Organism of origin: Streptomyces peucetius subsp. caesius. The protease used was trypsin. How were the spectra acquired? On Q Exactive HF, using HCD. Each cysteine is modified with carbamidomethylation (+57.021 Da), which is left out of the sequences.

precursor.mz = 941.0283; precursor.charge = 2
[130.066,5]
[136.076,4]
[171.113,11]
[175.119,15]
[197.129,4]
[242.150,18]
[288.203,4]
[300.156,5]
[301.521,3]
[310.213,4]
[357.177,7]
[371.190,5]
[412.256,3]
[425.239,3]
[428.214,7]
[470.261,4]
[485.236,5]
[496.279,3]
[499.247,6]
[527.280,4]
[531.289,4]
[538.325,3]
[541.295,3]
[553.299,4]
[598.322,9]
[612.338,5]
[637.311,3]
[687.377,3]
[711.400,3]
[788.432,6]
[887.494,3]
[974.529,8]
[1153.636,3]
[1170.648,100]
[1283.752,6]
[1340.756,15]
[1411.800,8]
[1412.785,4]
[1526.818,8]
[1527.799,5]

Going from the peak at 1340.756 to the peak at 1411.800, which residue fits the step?
Peak-to-peak difference 71.044; matches alanine (A), residue mass 71.037.

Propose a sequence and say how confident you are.
VAALDAGLPVSVTGVQIDR (confidence 0.99)

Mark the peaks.
175.119: y1 +R; 531.289: y4 +QID; 687.377: y6 +GV; 788.432: y7 +T; 887.494: y8 +V; 974.529: y9 +S; 1170.648: y11 +PV; 1340.756: y13 +GL; 1411.800: y14 +A; 1526.818: y15 +D; 171.113: b2 +VA; 242.150: b3 +A; 470.261: b5 +LD; 541.295: b6 +A; 598.322: b7 +G; 711.400: b8 +L; 197.129: internal PV; 300.156: internal ALD; 310.213: internal LPV; 357.177: internal QID; 371.190: internal AALD

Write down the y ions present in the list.
y1, y4, y6, y7, y8, y9, y11, y13, y14 and y15.

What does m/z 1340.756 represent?
Ion y13 is the peak at m/z 1340.756: the last 13 residues (GLPVSVTGVQIDR), charge 1+.

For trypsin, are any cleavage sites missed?
There are none.